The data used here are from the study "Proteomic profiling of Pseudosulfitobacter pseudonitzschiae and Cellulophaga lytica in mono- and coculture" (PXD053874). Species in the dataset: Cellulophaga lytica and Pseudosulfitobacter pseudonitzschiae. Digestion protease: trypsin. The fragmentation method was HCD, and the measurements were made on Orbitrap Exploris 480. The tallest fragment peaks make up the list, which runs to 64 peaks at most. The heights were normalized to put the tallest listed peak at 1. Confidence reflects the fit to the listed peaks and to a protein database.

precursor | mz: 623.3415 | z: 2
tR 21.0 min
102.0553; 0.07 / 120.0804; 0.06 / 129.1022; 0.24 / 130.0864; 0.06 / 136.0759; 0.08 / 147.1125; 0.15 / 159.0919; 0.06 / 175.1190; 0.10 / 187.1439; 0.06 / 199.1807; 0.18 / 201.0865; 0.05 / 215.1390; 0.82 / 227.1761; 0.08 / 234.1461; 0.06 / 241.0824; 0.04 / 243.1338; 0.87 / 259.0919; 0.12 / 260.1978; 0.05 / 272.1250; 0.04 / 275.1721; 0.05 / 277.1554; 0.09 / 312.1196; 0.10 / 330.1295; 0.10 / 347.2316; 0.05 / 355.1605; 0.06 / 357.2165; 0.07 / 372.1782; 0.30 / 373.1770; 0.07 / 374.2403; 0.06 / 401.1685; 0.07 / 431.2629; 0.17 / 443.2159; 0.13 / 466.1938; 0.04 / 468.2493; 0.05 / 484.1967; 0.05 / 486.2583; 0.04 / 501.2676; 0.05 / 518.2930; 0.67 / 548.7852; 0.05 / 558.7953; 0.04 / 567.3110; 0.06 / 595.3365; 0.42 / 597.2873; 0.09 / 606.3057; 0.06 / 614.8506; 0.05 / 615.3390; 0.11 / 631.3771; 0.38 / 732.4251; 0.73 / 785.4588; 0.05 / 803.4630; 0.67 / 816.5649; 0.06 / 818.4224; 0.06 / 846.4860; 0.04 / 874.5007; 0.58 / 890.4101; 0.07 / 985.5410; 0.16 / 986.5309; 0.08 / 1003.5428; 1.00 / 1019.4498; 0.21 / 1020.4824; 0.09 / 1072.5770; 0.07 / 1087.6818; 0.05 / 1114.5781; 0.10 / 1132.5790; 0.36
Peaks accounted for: y1 at 147.1125, y2 at 260.1978, y3 at 374.2403, y4 at 431.2629, y5 at 518.2930, y6 at 631.3771, y7 at 732.4251, y8 at 803.4630, y9 at 874.5007, y10 at 1003.5428, y11 at 1132.5790, b2 at 243.1338, b3 at 372.1782, b4 at 443.2159, y1-H2O at 129.1022, y1-NH3 at 130.0864, y3-NH3 at 357.2165, y5-NH3 at 501.2676, y8-H2O at 785.4588, y10-H2O at 985.5410, y11-H2O at 1114.5781, b6-H2O at 597.2873, a2 at 215.1390, int(EA) at 201.0865, int(EE-H2O) at 241.0824, int(EE) at 259.0919, int(EAA) at 272.1250, int(EEA-H2O) at 312.1196, int(EEA) at 330.1295, int(EEAA) at 401.1685, immonium E at 102.0553
Assignment: IEEAATISGNLK (prob. 99%)
Molecular formula: C53H92N14O20 | Theoretical neutral mass: 1244.6612 Da | Mass error: +5.8 ppm | Intensity explained: 76% | Protein: Major facilitator superfamily MFS_1 (Celly_2494, F0RI30) | Protein positions: 196-207 | Taxon: Cellulophaga lytica